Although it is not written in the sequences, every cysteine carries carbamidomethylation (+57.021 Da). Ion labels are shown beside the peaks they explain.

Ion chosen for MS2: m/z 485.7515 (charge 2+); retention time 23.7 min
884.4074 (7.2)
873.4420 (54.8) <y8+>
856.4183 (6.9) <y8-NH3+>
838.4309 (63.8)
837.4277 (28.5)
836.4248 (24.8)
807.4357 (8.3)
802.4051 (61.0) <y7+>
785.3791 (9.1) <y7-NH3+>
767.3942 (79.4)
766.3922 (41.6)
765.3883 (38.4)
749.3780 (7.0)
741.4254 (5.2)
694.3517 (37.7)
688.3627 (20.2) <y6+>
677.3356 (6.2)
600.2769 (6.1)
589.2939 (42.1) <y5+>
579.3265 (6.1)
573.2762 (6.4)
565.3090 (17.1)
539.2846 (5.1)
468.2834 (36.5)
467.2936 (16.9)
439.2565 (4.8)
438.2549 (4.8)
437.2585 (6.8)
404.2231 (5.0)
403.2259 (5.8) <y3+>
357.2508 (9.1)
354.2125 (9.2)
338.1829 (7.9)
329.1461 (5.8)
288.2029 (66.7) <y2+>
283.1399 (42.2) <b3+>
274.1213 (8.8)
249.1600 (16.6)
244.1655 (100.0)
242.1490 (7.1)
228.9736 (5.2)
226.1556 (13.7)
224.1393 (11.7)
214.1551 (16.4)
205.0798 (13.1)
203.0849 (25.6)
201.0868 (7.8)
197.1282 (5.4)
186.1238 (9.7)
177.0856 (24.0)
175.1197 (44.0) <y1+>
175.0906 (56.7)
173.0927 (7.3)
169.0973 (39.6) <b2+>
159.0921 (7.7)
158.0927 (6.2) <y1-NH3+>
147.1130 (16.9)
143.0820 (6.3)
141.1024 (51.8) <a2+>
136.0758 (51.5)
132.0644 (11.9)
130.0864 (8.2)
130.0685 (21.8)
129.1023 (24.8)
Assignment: PANVGEDLR [confident, 99%]
Modifications: none; Elemental formula: C40H67N13O15; Precursor mass error: +0.5 ppm; Bonds covered: 7 of 8; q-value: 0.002; Neutral mass: 969.488 Da; Order taken from the database: G5-E6

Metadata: Recorded for this sample: organism: Metallosphaera javensis and Candidatus Micrarchaeota ARM-1; material: whole cells; treatment: co-culture with symbiont ARM-1. Enzyme used for proteolysis: trypsin. The peptide ions were fragmented by HCD; the mass spectrometer was Orbitrap Exploris 480.